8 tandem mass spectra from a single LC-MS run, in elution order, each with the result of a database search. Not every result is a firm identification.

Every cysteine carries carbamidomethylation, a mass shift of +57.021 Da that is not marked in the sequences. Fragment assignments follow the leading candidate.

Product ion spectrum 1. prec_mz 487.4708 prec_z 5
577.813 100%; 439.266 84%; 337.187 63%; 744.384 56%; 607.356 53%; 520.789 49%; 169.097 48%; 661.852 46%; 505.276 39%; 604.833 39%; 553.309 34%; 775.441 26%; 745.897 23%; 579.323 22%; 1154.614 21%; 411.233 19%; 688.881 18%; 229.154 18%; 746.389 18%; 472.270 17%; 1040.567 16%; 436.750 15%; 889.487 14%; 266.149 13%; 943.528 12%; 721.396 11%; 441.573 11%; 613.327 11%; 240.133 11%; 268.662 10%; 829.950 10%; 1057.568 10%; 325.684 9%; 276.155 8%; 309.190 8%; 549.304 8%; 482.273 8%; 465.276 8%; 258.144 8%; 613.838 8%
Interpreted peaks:
276.155  y2
744.384  y5
1057.568  y7
1154.614  y8
577.813  y8++
613.327  y9++
661.852  y10++
441.573  y10+++
745.897  y12++
829.950  y14++
439.266  b5
268.662  b6++
607.356  b7
775.441  b9
436.750  b10++
943.528  b11
472.270  b11++
520.789  b12++
604.833  b14++
688.881  b16++
258.144  y2-H2O
169.097  int. PA
240.133  int. PAA
266.149  int. PAP
337.187  int. APAP
411.233  int. PAK(+114.04)
482.273  int. APAK(+114.04)
505.276  int. PAPAPA
579.323  int. PAPAK(+114.04)
Assignment: KPAAAPAPAPAPAPAPAK(+114.04)PK(+114.04)EEK, 0.85
Formula: C109H177N31O32
Source protein: Myosin light chain 1/3, skeletal muscle isoform (Myl1, P05977)
Observed mass: 2432.318 Da

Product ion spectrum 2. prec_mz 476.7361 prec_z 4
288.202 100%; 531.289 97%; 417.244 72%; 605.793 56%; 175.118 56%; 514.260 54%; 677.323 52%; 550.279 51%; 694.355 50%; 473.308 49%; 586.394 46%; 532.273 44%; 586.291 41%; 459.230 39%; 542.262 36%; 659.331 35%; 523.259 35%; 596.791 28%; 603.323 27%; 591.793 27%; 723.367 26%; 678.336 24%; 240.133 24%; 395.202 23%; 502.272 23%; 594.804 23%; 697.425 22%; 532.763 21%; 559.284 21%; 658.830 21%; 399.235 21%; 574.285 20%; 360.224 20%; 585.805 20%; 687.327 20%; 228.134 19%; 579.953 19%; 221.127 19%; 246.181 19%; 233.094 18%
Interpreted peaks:
175.118  y1
288.202  y2
417.244  y3
531.289  y4
694.355  y5
502.272  b4
605.793  b9++
687.327  b10++
399.235  y3-H2O
514.260  y4-NH3
677.323  y5-NH3
523.259  b8-H2O++
596.791  b9-H2O++
233.094  a2
574.285  int. IWHH
Assignment: MEKIWHHTFYNELR, 0.90
Formula: C88H126N24O22S
Observed mass: 1902.915 Da
Termini: one end was not made by the enzyme

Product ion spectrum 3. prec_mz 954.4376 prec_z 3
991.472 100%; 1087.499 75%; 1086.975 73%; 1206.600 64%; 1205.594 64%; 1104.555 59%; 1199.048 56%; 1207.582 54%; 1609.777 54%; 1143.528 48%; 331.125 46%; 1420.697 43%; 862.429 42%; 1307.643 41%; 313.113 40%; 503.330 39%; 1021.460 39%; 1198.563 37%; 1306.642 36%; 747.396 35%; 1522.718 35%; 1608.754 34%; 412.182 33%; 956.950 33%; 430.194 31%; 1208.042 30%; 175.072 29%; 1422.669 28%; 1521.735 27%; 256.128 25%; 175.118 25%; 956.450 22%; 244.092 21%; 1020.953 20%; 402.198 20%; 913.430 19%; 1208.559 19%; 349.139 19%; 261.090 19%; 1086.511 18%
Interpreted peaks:
175.118  y1
503.330  y4
747.396  y6
862.429  y7
991.472  y8
1104.555  y9
1205.594  y10
1306.642  y11
1522.718  y13
1609.777  y14
913.430  y16++
956.950  y17++
1021.460  y18++
1086.975  y19++
1143.528  y20++
175.072  b2
349.139  b4
1198.563  y21-H2O++
1199.048  y21-NH3++
244.092  b3-H2O
331.125  b4-H2O
430.194  b5-H2O
261.090  int. ME
402.198  int. SSVQ
1206.600  y10 isotope
1307.643  y11 isotope
Assignment: SSSSVQLMESSESTN(+0.98)TTIEDEDTKVR, 0.50
Observed mass: 2860.291 Da

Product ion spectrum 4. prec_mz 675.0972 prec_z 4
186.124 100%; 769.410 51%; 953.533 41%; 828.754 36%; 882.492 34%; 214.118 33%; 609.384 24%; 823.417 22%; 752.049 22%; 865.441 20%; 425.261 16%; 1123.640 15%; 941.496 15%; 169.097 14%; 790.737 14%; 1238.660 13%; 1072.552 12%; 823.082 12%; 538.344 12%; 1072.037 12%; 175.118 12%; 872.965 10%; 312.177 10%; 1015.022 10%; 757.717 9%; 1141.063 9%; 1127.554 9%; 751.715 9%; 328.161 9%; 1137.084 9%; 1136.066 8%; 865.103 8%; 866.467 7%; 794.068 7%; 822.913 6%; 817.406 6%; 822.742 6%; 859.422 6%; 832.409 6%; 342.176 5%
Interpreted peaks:
175.118  y1
312.177  y2
425.261  y3
538.344  y4
609.384  y5
769.410  y6
882.492  y7
953.533  y8
1123.640  y10
1238.660  y11
872.965  y15++
941.496  y16++
1015.022  y17++
1072.037  y18++
1136.066  y19++
757.717  y19+++
790.737  y20+++
828.754  y21+++
214.118  b2
328.161  b3
1127.554  y19-NH3++
186.124  a2
342.176  int. NVQ
Assignment: NVNVQNFHTSW(+3.99)KDGLALCALIHR, 0.80
Observed mass: 2696.360 Da

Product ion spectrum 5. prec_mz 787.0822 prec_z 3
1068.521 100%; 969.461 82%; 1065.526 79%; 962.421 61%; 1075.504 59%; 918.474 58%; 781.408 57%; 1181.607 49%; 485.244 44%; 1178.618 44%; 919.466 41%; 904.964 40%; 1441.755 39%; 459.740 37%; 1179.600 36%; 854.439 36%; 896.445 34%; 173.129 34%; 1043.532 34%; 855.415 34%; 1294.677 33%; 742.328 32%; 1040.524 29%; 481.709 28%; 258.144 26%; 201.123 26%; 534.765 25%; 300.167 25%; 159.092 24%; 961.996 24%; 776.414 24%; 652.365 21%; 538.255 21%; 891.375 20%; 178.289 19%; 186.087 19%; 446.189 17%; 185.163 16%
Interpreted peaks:
652.365  y5
781.408  y6
918.474  y7
459.740  y7++
1065.526  y8
1178.618  y9
485.244  b4
742.328  b6
855.415  b7
969.461  b9
1068.521  b10
534.765  b10++
1181.607  b11
1294.677  b12
1441.755  b13
854.439  b15++
904.964  b16++
258.144  y2-NH3
896.445  b16-NH3++
1040.524  a10
Assignment: DRVNPCIGGVILFHETLYQK, 0.99
Formula: C106H167N29O30S
Observed mass: 2358.225 Da
Termini: one end was not made by the enzyme

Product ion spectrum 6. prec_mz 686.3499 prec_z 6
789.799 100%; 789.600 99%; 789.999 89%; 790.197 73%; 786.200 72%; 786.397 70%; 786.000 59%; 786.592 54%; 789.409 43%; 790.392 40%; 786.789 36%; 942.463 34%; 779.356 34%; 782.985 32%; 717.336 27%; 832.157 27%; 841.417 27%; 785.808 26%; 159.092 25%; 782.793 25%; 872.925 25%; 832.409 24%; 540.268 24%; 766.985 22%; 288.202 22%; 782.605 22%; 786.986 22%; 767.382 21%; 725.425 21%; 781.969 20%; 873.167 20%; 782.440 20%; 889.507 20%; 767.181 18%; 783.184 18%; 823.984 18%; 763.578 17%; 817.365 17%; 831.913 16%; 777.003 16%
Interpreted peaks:
288.202  y2
841.417  y6
942.463  y7
540.268  y8++
717.336  y16+++
779.356  y17+++
817.365  y18+++
725.425  b13++
781.969  b14++
889.507  b16++
823.984  b15-NH3++
159.092  imm(W)
Assignment: GILTLK(+14.02)YPIEHGIITNWDDM(+15.99)EKIWHHTFYNELR, 0.15; else GILTLKYPIE(+14.02)HGIITNWDDM(+15.99)EKIWHHTFYNELR, 0.15
The fragments leave the site open.
Observed mass: 4112.056 Da

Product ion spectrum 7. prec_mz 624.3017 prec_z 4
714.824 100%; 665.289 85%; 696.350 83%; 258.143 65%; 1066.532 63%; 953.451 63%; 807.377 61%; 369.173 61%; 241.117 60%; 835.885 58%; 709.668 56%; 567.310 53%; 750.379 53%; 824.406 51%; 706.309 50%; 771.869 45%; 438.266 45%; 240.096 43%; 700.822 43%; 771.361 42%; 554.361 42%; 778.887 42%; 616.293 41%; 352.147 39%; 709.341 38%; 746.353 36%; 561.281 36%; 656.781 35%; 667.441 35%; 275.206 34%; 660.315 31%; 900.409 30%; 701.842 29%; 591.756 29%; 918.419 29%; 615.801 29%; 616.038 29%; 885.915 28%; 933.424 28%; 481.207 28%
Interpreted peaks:
275.206  y2
438.266  y3
567.310  y4
696.350  y5
824.406  y6
953.451  y7
1066.532  y8
591.756  b9++
665.289  b10++
714.824  b11++
771.361  b12++
835.885  b13++
807.377  y6-NH3
656.781  b10-NH3++
706.309  b11-NH3++
771.869  b12++ isotope
Assignment: LQQFFN(-17.03)HHM(+15.99)FVLEQEEYKK, 0.25; else LQ(-17.03)QFFNHHM(+15.99)FVLEQEEYKK, 0.25; else LQQ(-17.03)FFNHHM(+15.99)FVLEQEEYKK, 0.20
The fragments leave the site open.
Observed mass: 2493.178 Da

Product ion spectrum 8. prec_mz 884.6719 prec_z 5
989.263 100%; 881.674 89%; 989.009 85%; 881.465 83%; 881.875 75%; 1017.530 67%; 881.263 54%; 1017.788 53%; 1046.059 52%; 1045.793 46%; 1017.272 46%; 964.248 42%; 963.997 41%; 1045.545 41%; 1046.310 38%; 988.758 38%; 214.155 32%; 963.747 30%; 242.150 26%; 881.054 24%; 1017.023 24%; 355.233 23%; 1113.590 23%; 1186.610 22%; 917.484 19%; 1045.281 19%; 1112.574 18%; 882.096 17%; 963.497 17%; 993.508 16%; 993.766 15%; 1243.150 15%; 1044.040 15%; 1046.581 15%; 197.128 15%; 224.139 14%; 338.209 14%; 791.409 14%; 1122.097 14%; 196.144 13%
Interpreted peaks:
881.465  y15++
1044.040  y18++
1112.574  y19++
242.150  b2
355.233  b3
224.139  b2-H2O
338.209  b3-NH3
214.155  a2
881.263  prec-NH3^5
Assignment: QLLLTADDRVNPCIGGVILFHET(-18.01)LYQKADDGRPFPQVIK, 0.20; else QLLLTADDRVNPCIGGVILFHE(-18.01)TLYQKADDGRPFPQVIK, 0.10
The fragments leave the site open.
Observed mass: 4418.323 Da

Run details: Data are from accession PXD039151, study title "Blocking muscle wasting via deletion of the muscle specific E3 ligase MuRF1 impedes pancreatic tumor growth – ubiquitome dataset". Origin (species): Mus musculus. The study asks whether the muscle-specific E3 ubiquitin ligase MuRF1 is required for muscle wasting caused by pancreatic cancer. Wild-type and MuRF1 knockout mice received orthotopic KPC pancreatic tumor cells or saline (sham), and tibialis anterior muscles were collected over tumor progression. This dataset covers the ubiquitinome, measured on pooled muscle samples per group. Sample conditions: material: tibialis anterior muscle (pooled); extract: diGly (K-ε-GG) ubiquitin remnant peptide enrichment. The protein sample was treated with trypsin for digestion. The fragmentation method was HCD, and the measurements were made on Orbitrap Fusion Lumos.